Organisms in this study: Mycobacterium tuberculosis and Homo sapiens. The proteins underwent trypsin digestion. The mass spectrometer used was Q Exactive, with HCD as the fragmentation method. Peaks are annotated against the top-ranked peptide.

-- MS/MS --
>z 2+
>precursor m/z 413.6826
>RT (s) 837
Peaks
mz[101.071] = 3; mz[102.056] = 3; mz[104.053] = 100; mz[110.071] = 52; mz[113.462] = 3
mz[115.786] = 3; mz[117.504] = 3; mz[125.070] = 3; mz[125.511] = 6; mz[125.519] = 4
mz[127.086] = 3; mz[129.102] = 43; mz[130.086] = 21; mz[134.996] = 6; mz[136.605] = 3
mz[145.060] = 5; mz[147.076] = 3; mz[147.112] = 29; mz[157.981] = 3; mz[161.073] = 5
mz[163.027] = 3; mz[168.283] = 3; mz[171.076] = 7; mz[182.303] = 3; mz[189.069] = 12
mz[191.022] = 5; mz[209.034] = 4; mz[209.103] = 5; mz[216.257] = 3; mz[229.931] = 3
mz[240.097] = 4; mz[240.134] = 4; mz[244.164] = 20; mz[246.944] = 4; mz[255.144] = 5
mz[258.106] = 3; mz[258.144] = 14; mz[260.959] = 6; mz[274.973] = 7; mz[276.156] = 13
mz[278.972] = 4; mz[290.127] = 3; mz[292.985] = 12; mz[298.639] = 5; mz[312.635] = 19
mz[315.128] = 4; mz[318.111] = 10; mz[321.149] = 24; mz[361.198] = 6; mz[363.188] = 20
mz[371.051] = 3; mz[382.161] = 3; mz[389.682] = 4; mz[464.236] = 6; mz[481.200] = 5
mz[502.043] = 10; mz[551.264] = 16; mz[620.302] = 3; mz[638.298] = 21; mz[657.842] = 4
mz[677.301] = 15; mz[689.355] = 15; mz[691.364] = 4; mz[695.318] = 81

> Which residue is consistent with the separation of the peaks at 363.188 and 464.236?
A gap of 101.048 fits threonine (T), residue mass 101.048.

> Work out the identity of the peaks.
imm(E) at 102.056, imm(M) at 104.053, y1-H2O at 129.102, y1-NH3 at 130.086, int. GS at 145.060, y1 at 147.112, a2 at 161.073, b2 at 189.069, y2-H2O at 258.144, y2 at 276.156, y3 at 363.188, y4 at 464.236, y5 at 551.264, y6 at 638.298, y7-H2O at 677.301, y7 at 695.318

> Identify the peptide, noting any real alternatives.
MGSSTSEK
Match confidence: 99%

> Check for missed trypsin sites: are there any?
Count: 0.

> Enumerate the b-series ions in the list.
b2.